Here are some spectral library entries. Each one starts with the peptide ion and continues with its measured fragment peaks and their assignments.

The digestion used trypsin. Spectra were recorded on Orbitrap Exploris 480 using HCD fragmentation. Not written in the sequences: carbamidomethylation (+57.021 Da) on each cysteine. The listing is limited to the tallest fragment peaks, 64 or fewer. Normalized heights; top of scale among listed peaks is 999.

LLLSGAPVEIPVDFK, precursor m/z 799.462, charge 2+
(120.081,44)[imm. F] (129.102,70)[y1-H2O] (130.086,24)[y1-NH3] (136.076,45)
(147.113,47)[y1] (169.134,121)[int PV-CO] (173.129,41)[int LS-CO] (197.128,107)[int PV]
(199.180,563)[a2] (201.123,87)[int LS] (216.098,85)[int SGA] (225.197,22)
(227.175,563)[b2] (228.973,80) (240.134,107)[int LSG-H2O] (242.150,33)
(253.190,45) (258.145,93)[int LSG] (284.162,40) (294.181,165)[y2]
(296.196,23)[int LLS-H2O] (301.187,89) (311.172,62) (312.155,144)[int PVD]
(314.208,49)[int LLS] (326.171,224)[int PVE] (329.182,242)[int LSGA] (340.261,46)[b3]
(353.220,32) (371.228,29)[int LLSG] (397.251,58) (409.209,113)[y3]
(411.258,58) (414.272,88) (424.255,68) (431.230,37)
(439.254,136)[int PVEI] (442.266,165) (454.231,32) (459.224,69)[int PVDF]
(508.277,31)[y4] (510.326,28) (522.295,80)[y9(2+)] (527.355,46)[a6]
(537.339,29)[b6-H2O] (541.261,45) (555.351,32)[b6] (587.321,34)[y5-H2O]
(605.329,999)[y5] (626.353,22) (654.344,60) (718.409,150)[y6]
(719.422,55) (750.398,55) (767.424,25) (847.455,109)[y7]
(946.527,38)[y8] (1043.576,493)[y9] (1043.856,25) (1087.549,27)
(1114.604,45)[y10] (1171.641,82)[y11] (1258.670,139)[y12] (1371.750,54)[y13]
Chance of being right: 99%

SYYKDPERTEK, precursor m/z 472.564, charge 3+
(129.102,664)[y1-H2O] (130.086,104)[y1-NH3] (136.076,491)[imm. Y] (147.113,122)[y1]
(178.086,65) (181.098,18) (199.108,44)[int PE-CO] (223.085,16)
(223.108,999)[a2] (226.119,46) (226.156,26) (227.103,28)[int PE]
(228.135,26) (228.968,35) (244.130,79)[int KD] (244.166,150)
(247.144,27) (251.103,117)[b2] (272.124,48) (275.139,25)
(292.165,135)[int YK] (299.140,41) (362.195,19) (371.199,35)[y6-H2O(2+)]
(371.693,47)[y6-NH3(2+)] (380.203,494)[y6(2+)] (389.188,26) (407.193,168)[int YKD]
(437.717,47)[y7(2+)] (443.555,18)[y10(3+)] (466.565,18)[parent-H2O(3+)] (493.254,20)[y8-NH3(2+)]
(501.763,149)[y8(2+)] (510.246,24) (519.248,24) (533.307,40)[y4]
(570.260,27)[int YYKD] (571.256,16) (574.291,23)[y9-H2O(2+)] (574.787,23)[y9-NH3(2+)]
(583.295,251)[y9(2+)] (613.297,67)[int PERTE] (614.293,29) (631.301,90)
(635.291,21)[b10(2+)] (639.274,28)[b5-H2O] (644.328,30) (644.796,18)
(649.291,29) (657.288,112)[b5] (662.347,64)[y5] (664.825,19)[y10(2+)]
(665.331,24)[y10(2+) M+1] (741.386,35)[y6-H2O] (742.381,46)[y6-NH3] (743.371,15)
(746.332,36) (759.400,453)[y6] (833.332,51) (856.415,36)[y7-H2O]
(874.429,256)[y7] (946.415,53) (1002.517,25)[y8] (1019.480,30)
Chance of being right: 99%

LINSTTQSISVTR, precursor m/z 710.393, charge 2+
(129.102,65) (132.627,45) (158.092,77)[y1-NH3] (173.128,112)[int SI-CO]
(174.087,68)[int NS-CO] (175.119,101)[y1] (183.113,49)[int SI-H2O] (186.087,93)
(199.180,958)[a2] (201.123,153)[int SI] (202.082,236)[int NS] (227.175,342)[b2]
(228.134,85)[int IN] (228.967,56) (229.116,70) (257.124,67)
(273.119,149) (276.167,94)[y2] (285.121,49) (291.167,60)
(297.155,96)[int INS-H2O] (299.137,46) (315.167,152)[int INS] (327.132,48)
(341.221,135)[b3] (344.156,99) (375.236,43)[y3] (378.199,75)
(386.164,46) (386.208,54) (462.268,253)[y4] (492.241,74)
(493.256,51) (575.352,124)[y5] (589.257,54) (606.283,230)
(662.384,339)[y6] (701.351,51) (708.346,173) (719.369,161)
(720.370,191) (790.443,311)[y7] (795.377,112) (832.451,122)
(833.456,224) (891.489,589)[y8] (932.442,66) (944.491,47)
(961.496,129) (962.497,279) (992.537,392)[y9] (1032.535,120)
(1033.533,290) (1043.542,62) (1079.568,439)[y10] (1104.573,136)
(1158.554,74) (1159.543,51) (1175.595,76)[y11-H2O] (1176.593,141)[y11-NH3]
(1193.612,999)[y11] (1218.612,74) (1305.647,106) (1317.662,47)
Chance of being right: 99%

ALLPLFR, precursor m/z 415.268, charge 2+
(120.081,13)[imm. F] (157.134,532)[a2] (158.093,18)[y1-NH3] (175.119,117)[y1]
(183.149,80)[int LP-CO] (185.128,500)[b2] (199.180,25) (211.144,74)[int LP]
(228.969,17) (253.190,18) (262.154,13) (266.665,318)[y4(2+)]
(298.212,17)[b3] (305.160,62)[y2-NH3] (322.187,66)[y2] (323.208,24)[y5(2+)]
(358.212,17)[int PLF] (418.245,16)[y3-NH3] (435.271,107)[y3] (514.311,12)[y4-H2O]
(515.298,75)[y4-NH3] (532.324,999)[y4] (628.382,25)[y5-NH3] (645.408,278)[y5]
(758.491,12)[y6]
Chance of being right: 99%

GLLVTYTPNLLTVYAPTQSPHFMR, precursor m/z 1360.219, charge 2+
(136.076,164)[imm. Y] (175.119,92)[y1] (228.989,233) (235.108,68)
(243.109,127) (266.150,74) (284.160,72) (284.197,246)[b3]
(289.156,68) (292.129,189) (325.188,96)[int PNL] (343.210,68)
(363.163,171) (379.234,94) (389.237,67) (391.197,88)
(417.212,172) (434.238,89) (462.234,190) (480.282,97)
(481.205,66) (484.313,71)[b5] (498.222,218) (526.231,219)
(530.296,72) (552.292,85) (580.275,104) (597.304,111)
(625.297,130) (631.339,73) (687.341,89)[y5] (730.410,99)[b7-H2O]
(741.421,74) (774.376,83)[y6] (1042.534,463) (1048.539,71)
(1100.530,494)[y9] (1157.550,80) (1171.571,292)[y10] (1258.587,118)
(1287.643,75) (1288.637,91) (1329.643,140) (1334.633,437)[y11]
(1342.646,88) (1372.676,67) (1400.686,120) (1401.717,97)
(1433.702,145)[y12] (1534.739,314)[y13] (1598.782,871) (1599.757,135)
(1647.820,245)[y14] (1648.845,74) (1655.805,99) (1699.834,510)
(1700.806,105) (1812.908,138) (1899.945,248) (1972.005,785)[y17]
(2073.115,171) (2073.978,142) (2096.059,999) (2236.112,72)[y19]
Chance of being right: 99%

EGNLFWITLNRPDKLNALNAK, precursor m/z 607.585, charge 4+
(120.081,873)[imm. F] (129.102,295)[y1-H2O] (130.065,87) (130.087,80)[y1-NH3]
(132.081,67) (136.076,410) (147.113,169)[y1] (159.092,324)[imm. W]
(169.061,163)[b2-H2O] (170.060,91) (172.072,89)[int GN] (175.087,270)
(175.118,94) (187.089,85) (187.144,103)[int IT-CO] (200.140,287)[y2-H2O]
(201.122,92)[y2-NH3] (205.097,98) (215.140,120)[int IT] (218.150,88)[y2]
(228.134,130)[int NL] (228.990,108) (233.165,79) (255.149,95)
(270.109,87) (272.176,338) (283.104,633)[b3-H2O] (301.113,173)[b3]
(306.161,215)[int FW-CO] (332.193,112)[y3] (334.155,216)[int FW] (351.167,82)
(368.197,222) (396.187,154)[b4-H2O] (498.233,85) (523.302,108)[y14(3+)]
(543.321,137) (560.997,91)[y15(3+)] (617.346,134) (619.302,171)
(630.359,83)[y6] (636.341,72) (677.384,90)[y12(2+)] (697.370,72)
(710.392,96) (711.404,98) (725.420,75)[y13-NH3(2+)] (732.391,174)
(733.927,236)[y13(2+)] (743.430,87) (775.940,115)[y14-NH3(2+)] (784.449,999)[y14(2+)]
(810.454,67) (811.448,96) (832.489,84) (832.978,94)
(840.991,677)[y15(2+)] (847.417,319) (934.032,166)[y16(2+)] (940.491,72)
(1010.482,71) (1067.506,118) (1194.637,69) (1236.700,64)
Chance of being right: 99%